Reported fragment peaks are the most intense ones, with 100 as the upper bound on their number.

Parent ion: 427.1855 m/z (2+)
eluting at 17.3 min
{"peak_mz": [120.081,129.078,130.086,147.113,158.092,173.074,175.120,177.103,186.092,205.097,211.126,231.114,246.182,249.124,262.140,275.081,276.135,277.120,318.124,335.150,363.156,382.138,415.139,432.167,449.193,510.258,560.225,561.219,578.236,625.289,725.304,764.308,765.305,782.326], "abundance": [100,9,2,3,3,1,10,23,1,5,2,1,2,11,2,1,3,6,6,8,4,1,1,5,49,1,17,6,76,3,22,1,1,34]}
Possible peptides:
1. AGFENC[+57.0215]R [99%]
Chemical formula: C34H52N12O12S; Calculated monoisotopic mass: 852.3548 Da; Error: +1.9 ppm; Backbone bonds with an ion: 6 of 6; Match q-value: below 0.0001
Annotation:
imm F 120.081
y1-17 158.092
y1 175.120
internal-GF-28 177.103
internal-GF 205.097
internal-FE-28 249.124
internal-NC[+57.0215] 275.081
b3 276.135
internal-FE 277.120
y2-17 318.124
y2 335.150
y5^2+ 363.156
y3-17 432.167
y3 449.193
y4-18 560.225
y4 578.236
y5 725.304
y6-18 764.308
y6-17 765.305
y6 782.326

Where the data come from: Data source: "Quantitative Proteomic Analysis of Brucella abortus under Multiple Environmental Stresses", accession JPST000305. This one is from Brucella abortus. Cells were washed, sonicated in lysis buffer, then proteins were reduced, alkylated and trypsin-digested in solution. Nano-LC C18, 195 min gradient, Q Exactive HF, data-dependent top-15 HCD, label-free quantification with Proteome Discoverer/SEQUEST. Sample details: strain: 104-M; material: cells. Digestion was done with trypsin.